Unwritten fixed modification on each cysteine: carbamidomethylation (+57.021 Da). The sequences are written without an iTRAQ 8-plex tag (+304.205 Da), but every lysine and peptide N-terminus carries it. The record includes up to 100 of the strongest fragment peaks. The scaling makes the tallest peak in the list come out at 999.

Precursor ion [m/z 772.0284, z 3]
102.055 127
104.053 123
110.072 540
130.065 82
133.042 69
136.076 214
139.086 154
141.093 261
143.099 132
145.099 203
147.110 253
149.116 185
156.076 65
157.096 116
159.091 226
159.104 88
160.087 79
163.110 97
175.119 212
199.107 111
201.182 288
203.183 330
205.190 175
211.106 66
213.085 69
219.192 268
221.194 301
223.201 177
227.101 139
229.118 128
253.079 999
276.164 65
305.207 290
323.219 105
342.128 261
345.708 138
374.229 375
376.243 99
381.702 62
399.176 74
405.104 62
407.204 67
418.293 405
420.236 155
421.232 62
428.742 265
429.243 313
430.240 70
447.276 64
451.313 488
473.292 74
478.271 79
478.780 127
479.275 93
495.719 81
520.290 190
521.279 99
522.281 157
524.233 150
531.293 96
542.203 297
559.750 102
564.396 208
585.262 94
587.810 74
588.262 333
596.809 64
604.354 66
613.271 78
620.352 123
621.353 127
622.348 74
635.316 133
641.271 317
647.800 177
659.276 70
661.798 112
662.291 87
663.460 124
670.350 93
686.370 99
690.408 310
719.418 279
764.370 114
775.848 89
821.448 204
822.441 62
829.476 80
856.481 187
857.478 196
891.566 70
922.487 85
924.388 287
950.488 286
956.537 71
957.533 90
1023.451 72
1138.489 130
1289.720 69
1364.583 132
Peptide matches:
1. LSQGMEPEDVCEDLMTR - confident, 99%
Calculated mass: 2313.0594 Da
Mass error: +1.7 ppm
Intensity explained: 18%
Stretches of unproven order: S2-G4, P7-E8
Identified fragments: y1 = 175.119; y2 = 276.164; y3 = 407.204; y4 = 520.290; y5 = 635.316; y6 = 764.370; y7 = 924.388; y8 = 1023.451; y9 = 1138.489; y11 = 1364.583; b1 = 418.293; b4 = 690.408; b5 = 821.448; b6 = 950.488; immonium E = 102.055; immonium M = 104.053; immonium C(cam) = 133.042

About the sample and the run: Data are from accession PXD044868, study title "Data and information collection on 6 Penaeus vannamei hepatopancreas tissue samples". Origin (species): Penaeus vannamei. Conditions of this sample: material: hepatopancreas; treatment: white spot syndrome virus infection; time: 12 h post infection. Digestion enzyme: trypsin. Acquisition was done on Q Exactive HF.